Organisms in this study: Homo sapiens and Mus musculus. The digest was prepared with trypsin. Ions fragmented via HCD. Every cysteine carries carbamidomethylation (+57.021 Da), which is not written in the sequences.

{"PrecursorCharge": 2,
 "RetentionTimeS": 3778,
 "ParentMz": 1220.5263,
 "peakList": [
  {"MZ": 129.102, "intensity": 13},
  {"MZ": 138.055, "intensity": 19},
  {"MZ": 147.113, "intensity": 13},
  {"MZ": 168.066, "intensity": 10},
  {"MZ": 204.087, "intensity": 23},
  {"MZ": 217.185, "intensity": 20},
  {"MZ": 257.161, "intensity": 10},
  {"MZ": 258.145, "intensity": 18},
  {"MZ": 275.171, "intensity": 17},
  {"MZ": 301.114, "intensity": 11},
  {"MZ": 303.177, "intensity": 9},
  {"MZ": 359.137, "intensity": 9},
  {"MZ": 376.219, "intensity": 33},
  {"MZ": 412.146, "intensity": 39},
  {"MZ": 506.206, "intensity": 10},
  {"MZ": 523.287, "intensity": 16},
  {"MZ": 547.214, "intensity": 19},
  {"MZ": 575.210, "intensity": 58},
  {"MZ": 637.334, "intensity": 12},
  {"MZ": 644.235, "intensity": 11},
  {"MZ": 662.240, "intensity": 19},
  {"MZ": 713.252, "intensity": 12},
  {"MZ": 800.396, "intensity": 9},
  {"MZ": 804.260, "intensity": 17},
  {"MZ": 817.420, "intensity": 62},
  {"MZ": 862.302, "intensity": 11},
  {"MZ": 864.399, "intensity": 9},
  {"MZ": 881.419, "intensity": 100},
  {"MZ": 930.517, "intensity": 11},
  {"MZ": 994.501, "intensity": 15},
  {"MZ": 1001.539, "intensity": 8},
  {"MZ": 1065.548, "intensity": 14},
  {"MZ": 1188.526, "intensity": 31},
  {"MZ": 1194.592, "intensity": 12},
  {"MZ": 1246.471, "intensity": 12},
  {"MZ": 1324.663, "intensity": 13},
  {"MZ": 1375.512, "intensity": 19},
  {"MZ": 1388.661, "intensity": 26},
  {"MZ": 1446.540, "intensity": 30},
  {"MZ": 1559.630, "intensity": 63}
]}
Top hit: [Gln->pyro-Glu]-QGDQYSCMVGHEALPM[Oxidation]NFTQK
Reliability: very strong, 99%
Elemental formula: C103H154N28O35S3 | Theoretical neutral mass: 2439.0294 Da | Mass error: +3.6 ppm | Bond coverage: 13 of 20 | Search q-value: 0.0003 | Residues whose order the peaks leave open: Q1-Q4, C7-V9, G10-H11, P15-M16
Marked peaks: 129.102 is y1-18, 147.113 is y1, 257.161 is y2-18, 258.145 is y2-17, 275.171 is y2, 301.114 is int(GDQ), 359.137 is int(PM[Oxidation]N), 376.219 is y3, 412.146 is b4, 506.206 is int(PM[Oxidation]NF), 523.287 is y4, 547.214 is a5, 575.210 is b5, 637.334 is y5, 644.235 is b6-18, 662.240 is b6, 804.260 is b7-18, 817.420 is y7-64, 864.399 is y7-17, 881.419 is y7, 994.501 is y8, 1001.539 is y9-64, 1065.548 is y9, 1188.526 is precursor-64^2, 1194.592 is y10, 1246.471 is b11, 1324.663 is y12-64, 1375.512 is b12, 1388.661 is y12, 1446.540 is b13, 1559.630 is b14